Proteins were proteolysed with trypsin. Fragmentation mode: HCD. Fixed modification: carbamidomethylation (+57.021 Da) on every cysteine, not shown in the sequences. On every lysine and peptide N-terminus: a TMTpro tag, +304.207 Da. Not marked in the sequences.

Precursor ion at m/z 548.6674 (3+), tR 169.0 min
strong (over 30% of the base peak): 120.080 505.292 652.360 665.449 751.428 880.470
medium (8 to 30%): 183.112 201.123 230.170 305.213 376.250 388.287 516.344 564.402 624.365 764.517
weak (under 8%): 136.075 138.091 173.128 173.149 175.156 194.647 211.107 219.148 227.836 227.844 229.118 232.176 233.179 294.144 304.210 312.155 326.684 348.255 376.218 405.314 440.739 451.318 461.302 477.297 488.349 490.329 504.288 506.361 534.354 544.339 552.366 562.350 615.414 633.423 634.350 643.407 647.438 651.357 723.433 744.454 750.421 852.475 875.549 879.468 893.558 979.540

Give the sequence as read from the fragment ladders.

In neutral form, the 3+ precursor at m/z 548.6674 has a mass of 1642.980 Da.

y ions: C-terminus first, starting mass water plus a proton (19.018):
y2 564.402: +545.384 = a gap that could be K(+304.21) + L/I
y3 665.449: +101.047 = T
y4 764.517: +99.068 = V
y5 893.558: +129.041 = E
Difference between MH+ and the last y ion: 750.43 = residues left unassigned

b ladder as read from the N-terminus, with a proton (1.007) as the base:
b1 376.250: +375.243 = A with the terminal +304.21
b2 505.292: +129.042 = E
b3 652.360: +147.068 = F
b4 751.428: +99.068 = V
b5 880.470: +129.042 = E
b6 979.540: +99.070 = V
MH+ minus water minus the last b ion: 646.44 = residues left unassigned

Partial sequence: AEFVEVT[545.384].

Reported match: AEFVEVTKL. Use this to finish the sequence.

Gap 545.384 -> K[TMTpro]L (545.386)
Total: 1642.979 Da calculated, 1642.980 Da from the precursor.

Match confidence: 0.99
Peak annotations: [(120.080, "immonium F"), (173.128, "internal VT-CO"), (183.112, "internal VT-H2O"), (201.123, "internal VT"), (211.107, "internal VE-H2O"), (229.118, "internal VE"), (305.213, "whole tag"), (348.255, "a_1"), (376.250, "b_1"), (477.297, "a_2"), (505.292, "b_2"), (506.361, "internal TK-CO"), (516.344, "internal TK-H2O"), (534.354, "internal TK"), (564.402, "y_2"), (615.414, "internal VTK-H2O"), (624.365, "a_3"), (633.423, "internal VTK"), (634.350, "b_3-H2O"), (647.438, "y_3-H2O"), (652.360, "b_3"), (665.449, "y_3"), (723.433, "a_4"), (751.428, "b_4"), (764.517, "y_4"), (852.475, "a_5"), (875.549, "y_5-H2O"), (880.470, "b_5"), (893.558, "y_5"), (979.540, "b_6")]